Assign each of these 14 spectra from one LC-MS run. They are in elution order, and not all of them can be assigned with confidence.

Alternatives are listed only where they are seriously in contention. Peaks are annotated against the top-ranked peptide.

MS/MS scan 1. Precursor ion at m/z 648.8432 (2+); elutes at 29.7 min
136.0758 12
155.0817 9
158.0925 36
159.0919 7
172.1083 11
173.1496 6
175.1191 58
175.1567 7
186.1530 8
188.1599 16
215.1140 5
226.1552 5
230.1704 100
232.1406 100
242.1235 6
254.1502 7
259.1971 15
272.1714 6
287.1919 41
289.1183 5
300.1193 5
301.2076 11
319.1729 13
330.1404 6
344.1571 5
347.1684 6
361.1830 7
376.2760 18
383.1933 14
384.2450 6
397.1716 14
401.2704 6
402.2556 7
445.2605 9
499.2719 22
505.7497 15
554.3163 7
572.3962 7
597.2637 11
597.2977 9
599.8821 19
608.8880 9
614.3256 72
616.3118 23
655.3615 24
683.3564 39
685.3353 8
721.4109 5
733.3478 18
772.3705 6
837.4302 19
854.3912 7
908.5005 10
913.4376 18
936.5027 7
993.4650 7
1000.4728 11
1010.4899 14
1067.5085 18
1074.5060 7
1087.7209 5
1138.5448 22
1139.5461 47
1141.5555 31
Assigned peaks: 175.1191: y1 +R, 232.1406: y2 +G, 361.1830: y3 +E, 614.3256: y6 +PGV, 913.4376: y9 +P[Oxidation]GE, 1010.4899: y10 +P, 505.7497: y10(2+), 287.1919: b1 +[TMT6plex]-G, 384.2450: b2 +P, 554.3163: b4 +P[Oxidation]G, 683.3564: b5 +E, 837.4302: b7 +PG, 936.5027: b8 +V, 158.0925: y1-NH3, 215.1140: y2-NH3, 344.1571: y3-NH3, 597.2977: y6-NH3, 993.4650: y10-NH3, 259.1971: a1, 655.3615: a5, 908.5005: a8, 155.0817: internal PG, 254.1502: internal PGV, 300.1193: internal P[Oxidation]GE, 383.1933: internal EPGV, 397.1716: internal PP[Oxidation]GE, 230.1704: whole tag
Candidates:
1. [TMT6plex]-GPP[Oxidation]GEPGVEGR: 75%
Measured neutral mass: 1295.672 Da

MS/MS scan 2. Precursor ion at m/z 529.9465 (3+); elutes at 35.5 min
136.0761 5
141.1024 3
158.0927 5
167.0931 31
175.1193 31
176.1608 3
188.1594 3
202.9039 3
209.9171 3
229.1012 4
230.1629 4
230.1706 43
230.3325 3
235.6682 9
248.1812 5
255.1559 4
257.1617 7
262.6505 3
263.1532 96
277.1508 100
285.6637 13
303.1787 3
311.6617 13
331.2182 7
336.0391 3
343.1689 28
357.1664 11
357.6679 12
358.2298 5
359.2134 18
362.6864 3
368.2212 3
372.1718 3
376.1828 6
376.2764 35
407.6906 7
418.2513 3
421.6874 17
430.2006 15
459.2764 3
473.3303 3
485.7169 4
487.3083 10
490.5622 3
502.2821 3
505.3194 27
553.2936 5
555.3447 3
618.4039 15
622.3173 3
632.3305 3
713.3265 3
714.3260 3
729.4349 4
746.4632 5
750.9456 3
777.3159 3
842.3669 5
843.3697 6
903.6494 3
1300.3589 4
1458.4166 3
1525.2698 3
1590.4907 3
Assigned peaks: 376.2764: y1 +K[TMT6plex], 505.3194: y2 +E, 618.4039: y3 +L, 746.4632: y4 +Q, 359.2134: b1 +[TMT6plex]-E, 553.2936: b2 +H[Carbamidomethyl], 277.1508: b2(2+), 713.3265: b3 +C[Carbamidomethyl], 357.1664: b3(2+), 842.3669: b4 +E, 421.6874: b4(2+), 485.7169: b5(2+) +Q, 487.3083: y2-H2O, 729.4349: y4-NH3, 331.2182: a1, 230.1706: whole tag
Candidates:
1. [TMT6plex]-EH[Carbamidomethyl]C[Carbamidomethyl]EQLEK[TMT6plex]: 75%
Measured neutral mass: 1586.818 Da

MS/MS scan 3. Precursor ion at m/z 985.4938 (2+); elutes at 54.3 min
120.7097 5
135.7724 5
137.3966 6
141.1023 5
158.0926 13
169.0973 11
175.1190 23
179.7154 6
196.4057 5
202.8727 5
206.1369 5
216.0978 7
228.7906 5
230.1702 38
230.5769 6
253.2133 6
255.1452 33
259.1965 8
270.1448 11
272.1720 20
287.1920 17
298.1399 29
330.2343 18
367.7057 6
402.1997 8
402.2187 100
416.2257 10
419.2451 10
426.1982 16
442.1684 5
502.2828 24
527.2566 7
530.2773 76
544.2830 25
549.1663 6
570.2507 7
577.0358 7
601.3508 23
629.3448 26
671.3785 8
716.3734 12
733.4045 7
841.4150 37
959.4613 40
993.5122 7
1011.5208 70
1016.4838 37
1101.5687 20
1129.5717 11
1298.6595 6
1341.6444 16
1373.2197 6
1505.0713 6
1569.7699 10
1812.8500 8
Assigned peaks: 175.1190: y1 +R, 272.1720: y2 +P, 416.2257: y4 +GS, 544.2830: y5 +Q, 841.4150: y8 +PAE, 1011.5208: y10 +GL, 1341.6444: y13 +SQN[Deamidated], 287.1920: b1 +[TMT6plex]-G, 402.2187: b2 +D, 530.2773: b3 +Q, 629.3448: b4 +V, 716.3734: b5 +S, 959.4613: b7 +QN[Deamidated], 1016.4838: b8 +G, 1129.5717: b9 +L, 158.0926: y1-NH3, 255.1452: y2-NH3, 527.2566: y5-NH3, 993.5122: y10-H2O, 259.1965: a1, 502.2828: a3, 601.3508: a4, 1101.5687: a9, 141.1023: internal PA-CO, 169.0973: internal PA, 216.0978: internal SQ, 298.1399: internal PAE, 426.1982: internal PAEQ, 570.2507: internal PAEQGS, 230.1702: whole tag
Candidates:
1. [TMT6plex]-GDQVSQN[Deamidated]GLPAEQGSPR: 99%
Mods: a TMT 6/10/11-plex tag on the N-terminus and deamidation on N7
Monoisotopic mass: 1968.9704 Da
Backbone bonds with an ion: 12 of 16
Protein match: Spectrin beta chain, non-erythrocytic 1 (Sptbn1, Q62261)
Taxon: Mus musculus
Measured neutral mass: 1968.973 Da

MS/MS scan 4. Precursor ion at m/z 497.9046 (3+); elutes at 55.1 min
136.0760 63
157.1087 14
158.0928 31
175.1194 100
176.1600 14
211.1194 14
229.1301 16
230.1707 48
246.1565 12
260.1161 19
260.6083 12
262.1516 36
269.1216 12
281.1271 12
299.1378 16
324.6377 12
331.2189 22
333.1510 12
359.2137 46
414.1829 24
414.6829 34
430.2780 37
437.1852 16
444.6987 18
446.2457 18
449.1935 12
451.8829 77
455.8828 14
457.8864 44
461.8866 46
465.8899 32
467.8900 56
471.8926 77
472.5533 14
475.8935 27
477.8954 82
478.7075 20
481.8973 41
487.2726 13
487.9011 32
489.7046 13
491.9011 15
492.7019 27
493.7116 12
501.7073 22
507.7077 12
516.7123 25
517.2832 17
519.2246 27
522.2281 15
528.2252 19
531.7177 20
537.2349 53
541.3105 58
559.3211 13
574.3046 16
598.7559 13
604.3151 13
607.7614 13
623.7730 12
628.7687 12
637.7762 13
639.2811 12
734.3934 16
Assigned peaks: 175.1194: y1 +R, 246.1565: y2 +A, 430.2780: y4 +AL, 299.1378: y5(2+) +E[Cation:Ca], 444.6987: y7(2+) +YQ, 359.2137: b1 +[TMT6plex]-E, 446.2457: b2 +S, 517.2832: b3 +A, 604.3151: b4 +S, 157.1087: y1-H2O, 158.0928: y1-NH3, 229.1301: y2-NH3, 331.2189: a1, 491.9011: precursor-H2O(3+), 136.0760: imm. Y, 230.1707: whole tag
Candidates:
1. [TMT6plex]-ESASYQEALAR + a calcium ion in place of two protons (+37.947 Da) (site open): 90%
Protein match: Glial fibrillary acidic protein (Gfap, P03995)
Taxon: Mus musculus
Measured neutral mass: 1490.692 Da

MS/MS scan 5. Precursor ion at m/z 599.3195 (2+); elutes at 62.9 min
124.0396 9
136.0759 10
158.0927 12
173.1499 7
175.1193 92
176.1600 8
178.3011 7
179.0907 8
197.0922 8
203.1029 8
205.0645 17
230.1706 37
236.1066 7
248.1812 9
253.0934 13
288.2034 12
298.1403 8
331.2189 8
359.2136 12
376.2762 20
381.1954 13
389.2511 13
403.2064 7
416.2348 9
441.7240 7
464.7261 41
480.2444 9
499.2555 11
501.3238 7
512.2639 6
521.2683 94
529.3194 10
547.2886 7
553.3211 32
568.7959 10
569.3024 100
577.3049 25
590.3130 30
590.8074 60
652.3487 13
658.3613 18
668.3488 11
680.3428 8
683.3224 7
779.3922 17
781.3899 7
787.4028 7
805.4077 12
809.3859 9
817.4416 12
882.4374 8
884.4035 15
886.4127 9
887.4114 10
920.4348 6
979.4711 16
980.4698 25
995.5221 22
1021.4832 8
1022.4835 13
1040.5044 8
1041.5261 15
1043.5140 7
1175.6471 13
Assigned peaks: 175.1193: y1 +R, 288.2034: y2 +L, 389.2511: y3 +T, 359.2136: b1 +[TMT6plex]-E, 416.2348: b2 +G, 529.3194: b3 +L, 680.3428: b4 +E[Cation:Na], 809.3859: b5 +E, 158.0927: y1-NH3, 331.2189: a1, 501.3238: a3, 652.3487: a4, 781.3899: a5, 590.3130: precursor-H2O(2+), 590.8074: precursor-NH3(2+), 230.1706: whole tag
Candidates:
1. [TMT6plex]-EGLEETLR + a sodium ion in place of a proton (+21.982 Da) (site open): 90%
Protein match: Neurofilament light polypeptide (Nefl, P08551)
Taxon: Mus musculus
Measured neutral mass: 1196.624 Da

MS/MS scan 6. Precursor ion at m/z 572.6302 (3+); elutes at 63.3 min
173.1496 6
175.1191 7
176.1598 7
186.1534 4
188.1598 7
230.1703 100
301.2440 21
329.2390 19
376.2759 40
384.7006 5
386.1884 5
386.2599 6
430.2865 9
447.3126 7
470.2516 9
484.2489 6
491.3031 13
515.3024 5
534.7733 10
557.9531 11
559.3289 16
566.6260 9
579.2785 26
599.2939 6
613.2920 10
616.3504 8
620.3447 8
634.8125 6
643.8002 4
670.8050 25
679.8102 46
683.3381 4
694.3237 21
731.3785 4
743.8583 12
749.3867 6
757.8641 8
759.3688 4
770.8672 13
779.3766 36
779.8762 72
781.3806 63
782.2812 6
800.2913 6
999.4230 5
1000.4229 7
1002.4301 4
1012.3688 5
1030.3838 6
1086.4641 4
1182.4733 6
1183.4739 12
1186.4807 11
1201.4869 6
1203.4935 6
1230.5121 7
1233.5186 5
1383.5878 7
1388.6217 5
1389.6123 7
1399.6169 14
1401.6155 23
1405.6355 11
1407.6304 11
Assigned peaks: 376.2759: y1 +K[TMT6plex], 491.3031: y2 +D, 620.3447: y3 +E, 749.3867: y4 +E, 579.2785: y8(2+), 643.8002: y9(2+) +E, 694.3237: y10(2+) +T, 329.2390: b1 +[TMT6plex]-V, 430.2865: b2 +T, 559.3289: b3 +E, 616.3504: b4 +G, 731.3785: y4-H2O, 301.2440: a1, 566.6260: precursor-H2O(3+), 230.1703: whole tag
Candidates:
1. [TMT6plex]-VTEGVTEEEDK[TMT6plex], carrying a sodium ion in place of a proton (+21.982 Da) at an undetermined site: 90%
Protein match: Neurofilament heavy polypeptide (Nefh, P19246)
Taxon: Mus musculus
Measured neutral mass: 1714.869 Da

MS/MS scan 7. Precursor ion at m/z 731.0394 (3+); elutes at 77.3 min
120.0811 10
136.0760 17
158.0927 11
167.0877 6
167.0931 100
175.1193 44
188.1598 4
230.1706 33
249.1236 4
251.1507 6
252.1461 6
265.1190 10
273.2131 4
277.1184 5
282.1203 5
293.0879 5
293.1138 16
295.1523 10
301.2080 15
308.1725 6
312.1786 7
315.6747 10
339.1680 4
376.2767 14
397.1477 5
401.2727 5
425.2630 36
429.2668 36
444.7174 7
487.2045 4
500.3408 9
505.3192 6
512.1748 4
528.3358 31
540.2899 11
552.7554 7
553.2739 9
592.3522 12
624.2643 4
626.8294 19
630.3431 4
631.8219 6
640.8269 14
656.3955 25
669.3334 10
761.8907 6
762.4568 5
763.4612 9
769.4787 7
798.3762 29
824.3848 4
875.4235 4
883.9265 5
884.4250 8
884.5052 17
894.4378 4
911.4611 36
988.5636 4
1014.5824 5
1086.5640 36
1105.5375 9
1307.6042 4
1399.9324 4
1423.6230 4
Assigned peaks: 175.1193: y1 +R, 312.1786: y2 +H, 425.2630: y3 +I, 540.2899: y4 +D, 669.3334: y5 +E, 798.3762: y6 +E, 911.4611: y7 +L, 1105.5375: y8 +H[Carbamidomethyl], 553.2739: y8(2+), 1307.6042: y10 +SD, 301.2080: b1 +[TMT6plex]-A, 429.2668: b2 +Q, 528.3358: b3 +V, 656.3955: b4 +Q, 769.4787: b5 +L, 884.5052: b6 +D, 1086.5640: b8 +SD, 640.8269: b9(2+) +H[Carbamidomethyl], 761.8907: b11(2+) +LE, 883.9265: b13(2+) +ED, 158.0927: y1-NH3, 295.1523: y2-NH3, 894.4378: y7-NH3, 631.8219: b9-H2O(2+), 273.2131: a1, 401.2727: a2, 500.3408: a3, 251.1507: internal IH, 308.1725: internal H[Carbamidomethyl]L, 397.1477: internal SDH[Carbamidomethyl], 487.2045: internal LEED, 512.1748: internal DSDH[Carbamidomethyl], 230.1706: whole tag, 884.4250: b13(2+) 13C
Candidates:
1. [TMT6plex]-AQVQLDSDH[Carbamidomethyl]LEEDIHR: 90%
Mods: a TMT 6/10/11-plex tag on the N-terminus and carbamidomethylation on H9
Monoisotopic mass: 2190.0868 Da
Backbone bonds with an ion: 14 of 15
Protein match: Neurofilament medium polypeptide (Nefm, P08553)
Taxon: Mus musculus
Measured neutral mass: 2190.096 Da

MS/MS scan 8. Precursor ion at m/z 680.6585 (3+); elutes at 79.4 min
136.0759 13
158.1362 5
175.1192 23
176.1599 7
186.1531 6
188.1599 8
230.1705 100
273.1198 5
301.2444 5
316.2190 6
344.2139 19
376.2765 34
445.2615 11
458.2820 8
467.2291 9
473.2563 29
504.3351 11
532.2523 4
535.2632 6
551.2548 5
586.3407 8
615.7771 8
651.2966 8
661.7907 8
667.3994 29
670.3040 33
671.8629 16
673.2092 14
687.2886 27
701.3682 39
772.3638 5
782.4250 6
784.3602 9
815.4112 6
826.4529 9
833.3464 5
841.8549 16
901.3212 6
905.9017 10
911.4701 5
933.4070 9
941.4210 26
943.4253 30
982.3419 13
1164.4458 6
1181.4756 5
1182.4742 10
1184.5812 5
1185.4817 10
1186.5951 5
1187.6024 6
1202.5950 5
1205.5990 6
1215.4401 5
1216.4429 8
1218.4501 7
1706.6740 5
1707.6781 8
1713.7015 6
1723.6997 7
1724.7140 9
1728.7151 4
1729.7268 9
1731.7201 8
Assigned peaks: 376.2765: y1 +K[TMT6plex], 504.3351: y2 +Q, 667.3994: y3 +Y, 782.4250: y4 +D, 911.4701: y5 +E, 670.3040: y8(2+) +NYE[Cation:Na], 784.3602: y10(2+) +ID, 344.2139: b1 +[TMT6plex]-N, 473.2563: b2 +E, 586.3407: b3 +I, 701.3682: b4 +D, 815.4112: b5 +N, 661.7907: y8-NH3(2+), 316.2190: a1, 445.2615: a2, 136.0759: imm. Y, 230.1705: whole tag
Candidates:
1. [TMT6plex]-NEIDNYEEDYQK[TMT6plex], carrying a sodium ion in place of a proton (+21.982 Da) at an undetermined site: 90%
Protein match: Spectrin beta chain, non-erythrocytic 1 (Sptbn1, Q62261)
Taxon: Mus musculus
Measured neutral mass: 2038.954 Da

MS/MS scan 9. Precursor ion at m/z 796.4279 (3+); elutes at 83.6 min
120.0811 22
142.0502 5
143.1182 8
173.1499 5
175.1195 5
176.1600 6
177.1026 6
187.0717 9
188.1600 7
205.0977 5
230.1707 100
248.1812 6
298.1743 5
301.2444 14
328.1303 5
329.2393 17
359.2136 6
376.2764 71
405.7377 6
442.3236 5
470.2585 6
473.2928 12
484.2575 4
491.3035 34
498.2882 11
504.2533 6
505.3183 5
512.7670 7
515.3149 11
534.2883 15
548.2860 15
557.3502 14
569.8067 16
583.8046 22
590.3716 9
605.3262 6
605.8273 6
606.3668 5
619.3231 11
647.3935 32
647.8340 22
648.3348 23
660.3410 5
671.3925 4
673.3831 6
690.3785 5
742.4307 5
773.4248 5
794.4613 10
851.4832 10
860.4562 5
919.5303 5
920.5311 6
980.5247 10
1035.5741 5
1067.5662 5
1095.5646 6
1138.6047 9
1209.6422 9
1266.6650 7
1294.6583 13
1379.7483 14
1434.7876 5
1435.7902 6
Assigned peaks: 376.2764: y1 +K[TMT6plex], 491.3035: y2 +D, 590.3716: y3 +V, 647.3935: y4 +G, 794.4613: y5 +F, 851.4832: y6 +G, 980.5247: y7 +Q[Deamidated], 359.2136: b1 +[TMT6plex]-E, 515.3149: b2 +R, 484.2575: b6(2+), 512.7670: b7(2+) +G, 1095.5646: b8 +A, 548.2860: b8(2+), 583.8046: b9(2+) +A, 619.3231: b10(2+) +A, 1294.6583: b11 +G, 647.8340: b11(2+), 473.2928: y2-H2O, 498.2882: b2-NH3, 298.1743: b3-NH3(2+), 504.2533: b7-NH3(2+), 1067.5662: a8, 1266.6650: a11, 177.1026: internal GF-CO, 187.0717: internal EG, 205.0977: internal GF, 120.0811: imm. F, 230.1707: whole tag, 648.3348: b11(2+) 13C
Candidates:
1. [TMT6plex]-ERPPEEGAAAGLQ[Deamidated]GFGVDK[TMT6plex]: 99%
Mods: a TMT 6/10/11-plex tag on the N-terminus, deamidation on Q13 and a TMT 6/10/11-plex tag on K19
Monoisotopic mass: 2386.2534 Da
Backbone bonds with an ion: 15 of 18
Protein match: CKLF-like MARVEL transmembrane domain-containing protein 5 (Cmtm5, Q9D6G9)
Taxon: Mus musculus
Measured neutral mass: 2386.262 Da

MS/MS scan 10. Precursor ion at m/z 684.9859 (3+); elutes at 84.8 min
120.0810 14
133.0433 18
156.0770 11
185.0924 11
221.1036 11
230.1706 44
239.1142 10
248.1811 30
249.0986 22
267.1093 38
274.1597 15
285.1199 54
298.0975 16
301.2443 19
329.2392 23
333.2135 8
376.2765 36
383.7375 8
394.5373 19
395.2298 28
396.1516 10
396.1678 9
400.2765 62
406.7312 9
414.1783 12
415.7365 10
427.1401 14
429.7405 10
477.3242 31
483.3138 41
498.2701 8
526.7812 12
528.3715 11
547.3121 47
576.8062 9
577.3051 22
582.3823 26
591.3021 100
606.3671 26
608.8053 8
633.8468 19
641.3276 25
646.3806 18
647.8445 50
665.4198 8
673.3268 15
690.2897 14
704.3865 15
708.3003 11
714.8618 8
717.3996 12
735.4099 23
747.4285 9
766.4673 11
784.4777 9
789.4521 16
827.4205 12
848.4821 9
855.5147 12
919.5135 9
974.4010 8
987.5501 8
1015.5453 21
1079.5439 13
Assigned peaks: 285.1199: y2 +HE, 708.3003: y5 +FFE, 974.4010: y7 +HE, 329.2392: b1 +[TMT6plex]-V, 400.2765: b2 +A, 547.3121: b3 +M[Oxidation], 646.3806: b4 +V, 747.4285: b5 +T, 848.4821: b6 +T, 919.5135: b7 +A, 1079.5439: b8 +C[Carbamidomethyl], 608.8053: b9(2+) +H, 673.3268: b10(2+) +E, 267.1093: y2-H2O, 396.1516: y3-H2O, 690.2897: y5-H2O, 483.3138: b3-CH4SO, 582.3823: b4-CH4SO, 784.4777: b6-CH4SO, 855.5147: b7-CH4SO, 1015.5453: b8-CH4SO, 301.2443: a1, 396.1678: internal HEF-H2O, 414.1783: internal HEF, 427.1401: internal C[Carbamidomethyl]HE, 120.0810: imm. F, 133.0433: imm. C(cam), 230.1706: whole tag
Candidates:
1. [TMT6plex]-VAM[Oxidation]VTTAC[Carbamidomethyl]HEFFEHE: 99%
Mods: a TMT 6/10/11-plex tag on the N-terminus, oxidation on M3 and carbamidomethylation on C8
Monoisotopic mass: 2051.9284 Da
Backbone bonds with an ion: 11 of 14
Protein match: Protein S100-B (S100b, P50114)
Taxon: Mus musculus
Measured neutral mass: 2051.936 Da

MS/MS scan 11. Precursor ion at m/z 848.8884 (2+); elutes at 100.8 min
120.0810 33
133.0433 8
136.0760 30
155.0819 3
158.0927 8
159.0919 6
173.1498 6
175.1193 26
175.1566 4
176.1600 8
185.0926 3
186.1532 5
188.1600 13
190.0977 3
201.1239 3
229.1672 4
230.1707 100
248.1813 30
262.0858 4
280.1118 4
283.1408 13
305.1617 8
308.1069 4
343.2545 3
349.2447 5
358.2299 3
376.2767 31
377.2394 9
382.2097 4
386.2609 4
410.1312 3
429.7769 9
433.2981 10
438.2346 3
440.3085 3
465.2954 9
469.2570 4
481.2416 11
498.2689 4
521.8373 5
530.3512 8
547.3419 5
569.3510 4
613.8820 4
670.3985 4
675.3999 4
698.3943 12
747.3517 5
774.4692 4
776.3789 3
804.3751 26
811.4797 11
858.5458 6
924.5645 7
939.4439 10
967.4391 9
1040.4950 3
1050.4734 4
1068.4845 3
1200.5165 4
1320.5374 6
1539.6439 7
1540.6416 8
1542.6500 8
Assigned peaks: 175.1193: y1 +R, 469.2570: y3 +FF, 1320.5374: y11, 377.2394: b1 +[TMT6plex]-F, 747.3517: b5, 804.3751: b6 +G, 967.4391: b7 +Y, 1068.4845: b8 +T, 158.0927: y1-NH3, 305.1617: y2-NH3, 1050.4734: b8-H2O, 349.2447: a1, 776.3789: a6, 939.4439: a7, 1040.4950: a8, 120.0810: imm. F, 133.0433: imm. C(cam), 136.0760: imm. Y, 230.1707: whole tag
Candidates:
1. [TMT6plex]-FSD[Dehydrated]EGGYTC[Carbamidomethyl]FFR: 40%
2. [TMT6plex]-FS[Dehydrated]DEGGYTC[Carbamidomethyl]FFR: 30%
3. [TMT6plex]-FSDE[Dehydrated]GGYTC[Carbamidomethyl]FFR: 15%
Localization is not certain.
Protein match: Myelin-oligodendrocyte glycoprotein (Mog, Q61885)
Taxon: Mus musculus
Measured neutral mass: 1695.762 Da

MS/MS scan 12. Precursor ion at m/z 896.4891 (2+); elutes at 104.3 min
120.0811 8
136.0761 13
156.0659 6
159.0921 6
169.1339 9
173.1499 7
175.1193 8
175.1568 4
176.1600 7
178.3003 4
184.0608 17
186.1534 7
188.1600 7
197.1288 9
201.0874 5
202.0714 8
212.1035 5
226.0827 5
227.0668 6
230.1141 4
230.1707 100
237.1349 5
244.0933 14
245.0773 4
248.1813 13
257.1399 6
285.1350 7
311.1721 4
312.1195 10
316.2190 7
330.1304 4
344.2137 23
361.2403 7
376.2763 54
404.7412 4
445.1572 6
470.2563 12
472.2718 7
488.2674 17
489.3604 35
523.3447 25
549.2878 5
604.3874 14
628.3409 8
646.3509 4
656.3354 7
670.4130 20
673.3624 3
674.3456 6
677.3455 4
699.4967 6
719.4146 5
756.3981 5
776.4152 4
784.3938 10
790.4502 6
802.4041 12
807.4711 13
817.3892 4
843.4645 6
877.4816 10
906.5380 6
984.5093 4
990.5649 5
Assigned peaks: 376.2763: y1 +K[TMT6plex], 489.3604: y2 +L, 604.3874: y3 +D, 719.4146: y4 +D, 790.4502: y5 +A, 877.4816: y6 +S, 990.5649: y7 +L, 344.2137: b1 +[TMT6plex]-N, 472.2718: b2 +Q, 674.3456: b3 +W[Oxidation], 802.4041: b4 +Q, 656.3354: b3-H2O, 784.3938: b4-H2O, 984.5093: b6-H2O, 316.2190: a1, 646.3509: a3, 159.0921: imm. W, 230.1707: whole tag
Candidates:
1. [TMT6plex]-NQW[Oxidation]QLSADDLK[TMT6plex]: 70%
Measured neutral mass: 1790.964 Da

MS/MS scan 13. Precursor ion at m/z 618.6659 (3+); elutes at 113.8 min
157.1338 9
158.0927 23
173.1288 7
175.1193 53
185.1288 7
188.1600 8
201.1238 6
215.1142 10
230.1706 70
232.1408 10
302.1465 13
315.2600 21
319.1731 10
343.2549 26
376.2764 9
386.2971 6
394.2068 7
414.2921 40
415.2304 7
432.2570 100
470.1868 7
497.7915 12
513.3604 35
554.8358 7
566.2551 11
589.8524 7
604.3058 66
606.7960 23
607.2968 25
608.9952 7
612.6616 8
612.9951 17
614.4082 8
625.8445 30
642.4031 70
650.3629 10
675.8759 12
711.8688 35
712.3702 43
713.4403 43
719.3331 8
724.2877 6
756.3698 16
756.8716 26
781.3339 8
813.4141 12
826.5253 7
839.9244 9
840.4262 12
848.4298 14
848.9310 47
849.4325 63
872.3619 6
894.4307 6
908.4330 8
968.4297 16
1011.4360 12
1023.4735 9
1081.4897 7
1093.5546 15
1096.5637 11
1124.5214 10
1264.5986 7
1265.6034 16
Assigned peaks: 175.1193: y1 +R, 232.1408: y2 +G, 319.1731: y3 +S, 432.2570: y4 +L, 604.3058: y6 +GD, 606.7960: y12(2+), 756.3698: y15(2+) +AVE, 343.2549: b1 +[TMT6plex]-L, 414.2921: b2 +A, 513.3604: b3 +V, 642.4031: b4 +E, 713.4403: b5 +A, 826.5253: b6 +L, 158.0927: y1-NH3, 215.1142: y2-NH3, 302.1465: y3-NH3, 415.2304: y4-NH3, 724.2877: y7-NH3, 1011.4360: y10-NH3, 1124.5214: y11-NH3, 315.2600: a1, 386.2971: a2, 614.4082: a4, 612.6616: precursor-H2O(3+), 612.9951: precursor-NH3(3+), 157.1338: internal AL-CO, 173.1288: internal LS-CO, 185.1288: internal AL, 201.1238: internal LS, 230.1706: whole tag, 607.2968: y12(2+) 13C, 756.8716: y15(2+) 13C
Candidates:
1. [TMT6plex]-LAVEALSSLDGDLSGR plus a sodium ion in place of a proton (+21.982 Da), site not determined: 90%
Protein match: Creatine kinase B-type (Ckb, Q04447)
Taxon: Mus musculus
Measured neutral mass: 1852.976 Da

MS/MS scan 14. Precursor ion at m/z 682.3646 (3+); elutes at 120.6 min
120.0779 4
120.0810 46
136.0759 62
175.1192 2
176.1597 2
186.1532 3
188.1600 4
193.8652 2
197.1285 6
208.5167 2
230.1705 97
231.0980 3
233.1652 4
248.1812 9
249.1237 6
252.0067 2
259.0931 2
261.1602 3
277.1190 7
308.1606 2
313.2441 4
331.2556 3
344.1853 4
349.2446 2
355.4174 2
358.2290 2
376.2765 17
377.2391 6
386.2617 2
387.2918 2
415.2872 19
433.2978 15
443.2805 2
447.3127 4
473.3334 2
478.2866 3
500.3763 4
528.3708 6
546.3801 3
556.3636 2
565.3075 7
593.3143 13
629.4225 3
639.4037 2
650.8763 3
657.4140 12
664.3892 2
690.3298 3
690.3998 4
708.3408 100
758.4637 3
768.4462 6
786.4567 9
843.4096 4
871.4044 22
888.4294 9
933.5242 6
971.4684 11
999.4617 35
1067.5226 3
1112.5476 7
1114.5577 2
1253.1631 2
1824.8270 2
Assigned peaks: 376.2765: y1 +K[TMT6plex], 433.2978: y2 +G, 546.3801: y3 +L, 657.4140: y4 +E[Dehydrated], 786.4567: y5 +E, 933.5242: y6 +F, 377.2391: b1 +[TMT6plex]-F, 478.2866: b2 +T, 593.3143: b3 +D, 708.3408: b4 +D, 871.4044: b5 +Y, 999.4617: b6 +Q, 1112.5476: b7 +L, 415.2872: y2-H2O, 528.3708: y3-H2O, 639.4037: y4-H2O, 768.4462: y5-H2O, 690.3298: b4-H2O, 349.2446: a1, 843.4096: a5, 971.4684: a6, 233.1652: internal LF-CO, 249.1237: internal FE-CO, 261.1602: internal LF, 277.1190: internal FE, 120.0810: imm. F, 136.0759: imm. Y, 230.1705: whole tag
Candidates:
1. [TMT6plex]-FTDDYQLFEE[Dehydrated]LGK[TMT6plex]: 85%
Mods: a TMT 6/10/11-plex tag on the N-terminus, dehydration on E10 and a TMT 6/10/11-plex tag on K13
Monoisotopic mass: 2044.0559 Da
Backbone bonds with an ion: 12 of 12
Protein match: Calcium/calmodulin-dependent protein kinase type II subunit gamma (Camk2g, Q923T9)
Taxon: Mus musculus
Measured neutral mass: 2044.072 Da

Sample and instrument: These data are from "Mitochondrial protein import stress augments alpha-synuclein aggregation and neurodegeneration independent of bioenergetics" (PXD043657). Origin (species): Mus musculus. Triton X-100 insoluble spinal cord fraction, EasyPep trypsin/Lys-C digestion, TMT labelling, pooled, high-pH reversed-phase fractionation into 8 fractions, 135 min nanoLC gradient, Orbitrap Fusion Lumos, MS2 at 50k resolution. Sample details: material: spinal cord, Triton X-100 insoluble fraction; extract: 0.5% Triton X-100 insoluble fraction. The digest was prepared with trypsin. Recorded on Orbitrap Fusion Lumos.